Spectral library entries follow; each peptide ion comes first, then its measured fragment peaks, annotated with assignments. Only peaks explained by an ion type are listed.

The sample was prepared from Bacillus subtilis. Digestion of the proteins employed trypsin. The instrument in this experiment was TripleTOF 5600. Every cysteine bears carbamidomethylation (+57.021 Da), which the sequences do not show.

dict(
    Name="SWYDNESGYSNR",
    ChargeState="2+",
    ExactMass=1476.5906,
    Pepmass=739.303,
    mz_values=np.array([136.074,159.093,244.094,246.124,274.119,308.122,539.256,596.275,683.312,926.378,1041.435]),
    intensity_values=np.array([0.518,0.316,0.263,1.000,0.369,0.225,0.105,0.106,0.474,0.316,0.464]),
    ann=["immonium Y","immonium W","int(NE)","a2","b2","int(SGY)","y4","y5","y6","y8","y9"]
)
Chance of being right: 0.99